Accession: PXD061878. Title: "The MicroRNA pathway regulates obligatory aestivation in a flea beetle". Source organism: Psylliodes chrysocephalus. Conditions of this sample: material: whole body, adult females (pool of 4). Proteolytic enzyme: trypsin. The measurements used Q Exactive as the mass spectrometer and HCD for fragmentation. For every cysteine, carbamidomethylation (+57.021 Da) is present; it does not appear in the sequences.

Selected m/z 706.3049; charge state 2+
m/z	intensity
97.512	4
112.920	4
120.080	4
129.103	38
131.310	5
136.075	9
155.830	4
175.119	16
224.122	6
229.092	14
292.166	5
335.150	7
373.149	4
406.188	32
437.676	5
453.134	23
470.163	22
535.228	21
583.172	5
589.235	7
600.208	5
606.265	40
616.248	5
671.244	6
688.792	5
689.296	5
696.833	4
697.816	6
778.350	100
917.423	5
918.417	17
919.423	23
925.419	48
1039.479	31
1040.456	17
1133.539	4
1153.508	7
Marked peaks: 175.119 [y1] | 335.150 [y2] | 406.188 [y3] | 535.228 [y4] | 606.265 [y5] | 778.350 [y7] | 925.419 [y8] | 1153.508 [y10] | 373.149 [b4] | 589.235 [y5-NH3] | 689.296 [y6-H2O] | 470.163 [b5-NH3] | 616.248 [b6-H2O] | 229.092 [int NN] | 120.080 [immonium F]
Leading candidate: GSNNNFATAEACR
How sure: 99%
Formula: C55H86N20O22S; Theoretical neutral mass: 1410.5946 Da; Error: +0.4 ppm; Intensity explained: 59%; Protein match: Papilin (PSYICH_LOCUS11658, A0A9P0D704); Position in protein: 1805-1817; Species: Psylliodes chrysocephalus